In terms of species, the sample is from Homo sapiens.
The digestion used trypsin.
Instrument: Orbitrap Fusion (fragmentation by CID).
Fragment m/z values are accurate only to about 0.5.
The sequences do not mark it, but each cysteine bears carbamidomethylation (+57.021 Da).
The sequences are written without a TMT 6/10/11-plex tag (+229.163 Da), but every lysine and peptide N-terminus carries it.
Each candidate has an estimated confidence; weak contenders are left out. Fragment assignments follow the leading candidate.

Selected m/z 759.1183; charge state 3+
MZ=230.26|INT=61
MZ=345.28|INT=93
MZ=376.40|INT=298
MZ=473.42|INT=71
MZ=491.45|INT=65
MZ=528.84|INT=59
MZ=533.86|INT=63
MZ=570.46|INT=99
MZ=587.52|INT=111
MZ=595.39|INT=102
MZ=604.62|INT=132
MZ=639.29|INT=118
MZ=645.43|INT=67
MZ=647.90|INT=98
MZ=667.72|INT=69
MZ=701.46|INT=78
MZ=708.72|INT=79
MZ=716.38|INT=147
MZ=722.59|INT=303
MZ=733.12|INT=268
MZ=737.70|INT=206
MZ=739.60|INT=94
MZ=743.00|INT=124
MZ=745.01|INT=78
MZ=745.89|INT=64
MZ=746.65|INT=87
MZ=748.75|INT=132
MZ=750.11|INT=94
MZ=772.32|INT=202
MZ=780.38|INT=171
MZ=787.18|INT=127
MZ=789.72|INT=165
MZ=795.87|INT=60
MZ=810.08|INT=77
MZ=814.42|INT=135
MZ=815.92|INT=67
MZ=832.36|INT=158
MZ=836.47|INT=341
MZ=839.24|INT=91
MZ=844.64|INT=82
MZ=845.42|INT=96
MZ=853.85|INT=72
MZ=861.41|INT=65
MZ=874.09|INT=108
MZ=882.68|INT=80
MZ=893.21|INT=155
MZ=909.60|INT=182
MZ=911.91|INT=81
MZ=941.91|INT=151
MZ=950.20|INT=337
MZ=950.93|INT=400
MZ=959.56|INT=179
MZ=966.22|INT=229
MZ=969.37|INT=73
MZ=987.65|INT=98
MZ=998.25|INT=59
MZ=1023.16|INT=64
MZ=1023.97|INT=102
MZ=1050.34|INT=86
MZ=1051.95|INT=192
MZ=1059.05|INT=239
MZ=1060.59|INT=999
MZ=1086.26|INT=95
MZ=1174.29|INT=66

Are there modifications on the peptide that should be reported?
None to report.

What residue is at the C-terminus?
K (lysine).

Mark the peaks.
376.40,y1
832.36,y5
595.39,y6(2+)
701.46,y8(2+)
745.01,y9(2+)
780.38,y10(2+)
845.42,y11(2+)
909.60,y12(2+)
966.22,y13(2+)
345.28,b1
787.18,b5
987.65,b7
722.59,b9(2+)
836.47,b11(2+)
893.21,b12(2+)
950.93,b13(2+)
814.42,y5-H2O
969.37,b7-H2O
716.38,b4 or y4-NH3

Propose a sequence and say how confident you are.
DIEEASLVKVELDK [confident]